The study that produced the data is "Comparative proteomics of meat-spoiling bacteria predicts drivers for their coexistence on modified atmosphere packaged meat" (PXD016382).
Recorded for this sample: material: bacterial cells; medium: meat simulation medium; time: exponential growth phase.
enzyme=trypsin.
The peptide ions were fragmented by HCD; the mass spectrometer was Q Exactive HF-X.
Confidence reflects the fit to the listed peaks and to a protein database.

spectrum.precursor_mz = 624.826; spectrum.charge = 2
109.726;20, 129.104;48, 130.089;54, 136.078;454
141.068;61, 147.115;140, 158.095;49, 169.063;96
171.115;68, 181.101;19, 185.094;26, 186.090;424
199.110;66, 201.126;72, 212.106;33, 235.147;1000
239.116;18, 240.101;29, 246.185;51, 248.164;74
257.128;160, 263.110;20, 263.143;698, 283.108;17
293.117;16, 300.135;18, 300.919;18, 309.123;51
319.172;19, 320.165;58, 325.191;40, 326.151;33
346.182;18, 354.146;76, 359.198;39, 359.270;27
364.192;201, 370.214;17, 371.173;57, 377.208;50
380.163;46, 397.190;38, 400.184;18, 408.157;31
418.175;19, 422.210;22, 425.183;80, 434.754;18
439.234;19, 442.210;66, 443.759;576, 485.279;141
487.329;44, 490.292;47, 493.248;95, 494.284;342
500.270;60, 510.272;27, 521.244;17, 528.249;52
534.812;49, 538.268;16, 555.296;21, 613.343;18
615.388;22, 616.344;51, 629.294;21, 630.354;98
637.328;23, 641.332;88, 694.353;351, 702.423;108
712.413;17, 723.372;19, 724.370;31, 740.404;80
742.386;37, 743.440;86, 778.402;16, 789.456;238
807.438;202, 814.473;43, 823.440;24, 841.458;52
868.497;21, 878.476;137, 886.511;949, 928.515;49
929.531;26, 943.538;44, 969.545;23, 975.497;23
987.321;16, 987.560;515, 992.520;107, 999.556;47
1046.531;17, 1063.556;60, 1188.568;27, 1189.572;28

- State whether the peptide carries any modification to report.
  Yes; oxidation on M8.

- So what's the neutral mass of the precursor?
  (m/z − 1.00728) × 2 = 1247.637 Da.

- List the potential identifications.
  #1 ANANALGM[Oxidation]IETK - almost certain, 99%

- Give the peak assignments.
  y1-H2O (129.104); y1-NH3 (130.089); y1 (147.115); a2 (158.095); b2-NH3 (169.063); b2 (186.090); b3-H2O (239.116); b3-NH3 (240.101); y2 (248.164); b3 (257.128); int NAN (300.135); b4-NH3 (354.146); y3-H2O (359.198); int ANAL (370.214); b4 (371.173); y3 (377.208); b5-NH3 (425.183); b5 (442.210); y4 (490.292); b6-NH3 (538.268); b6 (555.296); y6-CH4SO (630.354); y5 (637.328); y6 (694.353); y7-CH4SO (743.440); y7 (807.438); y8-CH4SO (814.473); y8 (878.476); y9-NH3 (975.497); y9 (992.520); y10-CH4SO (999.556); y10-NH3 (1046.531); y10 (1063.556)
Probable second peptide in the scan: YVTPSSQQLVK, charge 2, m/z 625.35; its peaks: y2 (246.185); b2 (263.143); y3 (359.270); b3 (364.192); y4 (487.329); y5 (615.388); y6 (702.423); y7 (789.456); y8 (886.511); y9 (987.560)